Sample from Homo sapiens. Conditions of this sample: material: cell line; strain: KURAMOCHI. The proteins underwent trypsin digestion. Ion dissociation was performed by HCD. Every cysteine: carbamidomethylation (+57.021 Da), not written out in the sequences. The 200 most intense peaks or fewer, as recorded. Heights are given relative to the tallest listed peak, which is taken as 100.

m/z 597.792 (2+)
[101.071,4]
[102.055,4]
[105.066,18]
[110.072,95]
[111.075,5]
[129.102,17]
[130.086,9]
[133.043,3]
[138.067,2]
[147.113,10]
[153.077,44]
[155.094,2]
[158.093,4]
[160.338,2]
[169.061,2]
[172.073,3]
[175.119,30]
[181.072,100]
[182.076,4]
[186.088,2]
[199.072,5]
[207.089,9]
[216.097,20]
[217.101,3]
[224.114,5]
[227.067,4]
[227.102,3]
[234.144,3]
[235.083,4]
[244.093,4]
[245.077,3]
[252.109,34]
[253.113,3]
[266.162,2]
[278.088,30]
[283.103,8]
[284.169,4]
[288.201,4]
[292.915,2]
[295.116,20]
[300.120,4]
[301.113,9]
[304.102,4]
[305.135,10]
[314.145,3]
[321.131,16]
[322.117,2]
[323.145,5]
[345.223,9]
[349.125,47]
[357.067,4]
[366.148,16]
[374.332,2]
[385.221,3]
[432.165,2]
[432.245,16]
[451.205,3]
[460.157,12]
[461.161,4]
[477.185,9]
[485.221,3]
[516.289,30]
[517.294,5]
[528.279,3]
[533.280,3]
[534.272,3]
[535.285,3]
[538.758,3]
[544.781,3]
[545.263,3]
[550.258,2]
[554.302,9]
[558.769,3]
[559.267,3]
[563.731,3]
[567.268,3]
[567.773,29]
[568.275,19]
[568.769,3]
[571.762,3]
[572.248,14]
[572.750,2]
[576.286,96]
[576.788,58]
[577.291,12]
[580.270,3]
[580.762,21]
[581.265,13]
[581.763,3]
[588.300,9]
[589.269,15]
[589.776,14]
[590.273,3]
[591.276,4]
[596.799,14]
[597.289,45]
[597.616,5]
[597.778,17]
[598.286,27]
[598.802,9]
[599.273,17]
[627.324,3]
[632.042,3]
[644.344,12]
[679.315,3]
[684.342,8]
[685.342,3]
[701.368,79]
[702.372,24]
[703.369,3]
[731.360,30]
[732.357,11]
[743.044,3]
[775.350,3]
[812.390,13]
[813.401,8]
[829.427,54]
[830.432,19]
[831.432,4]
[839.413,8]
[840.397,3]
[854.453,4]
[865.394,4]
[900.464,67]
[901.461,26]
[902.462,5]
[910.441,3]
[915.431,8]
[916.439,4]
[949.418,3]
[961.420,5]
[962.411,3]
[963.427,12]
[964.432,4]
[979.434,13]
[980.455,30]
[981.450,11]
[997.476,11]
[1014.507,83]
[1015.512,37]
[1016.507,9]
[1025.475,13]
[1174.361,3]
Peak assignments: y1 +R at 175.12, y2 +L at 288.20, y3 +G at 345.22, y5 +GN at 516.29, y6 +Q at 644.34, y7 +G at 701.37, y8 +Q at 829.43, y9 +A at 900.46, y10 +N at 1014.51, b1 +(carb)-H at 181.07, b2 +N at 295.12, b3 +A at 366.15, y1-NH3 at 158.09, y6-NH3 at 627.32, y7-NH3 at 684.34, y8-NH3 at 812.39, y10-NH3 at 997.48, b2-NH3 at 278.09, b3-NH3 at 349.13, b4-NH3 at 477.19, a1 at 153.08, prec-NH3++ at 589.27, internal GN at 172.07, internal NA at 186.09, internal NAQ at 314.15, immonium Q at 101.07, immonium H at 110.07, immonium H M+1 at 111.08, b1 M+1 at 182.08, y5 M+1 at 517.29, prec-NH3++ M+1 at 589.78, prec-NH3++ M+2 at 590.27, y7-NH3 M+1 at 685.34, y7 M+1 at 702.37, y7 M+2 at 703.37, y8 M+1 at 830.43, y8 M+2 at 831.43, y9 M+1 at 901.46, y9 M+2 at 902.46, y10 M+1 at 1015.51, y10 M+2 at 1016.51
Putative peptide: (carb)-HNAQGQGNGLR
Probability: 0.99
PTMs: carbamylation on the N-terminus; Calculated monoisotopic mass: 1193.5650 Da; Share of listed intensity explained: 50%; Bonds covered: 9 of 10; Organism: Homo sapiens; Stretches of unproven order: G7-N8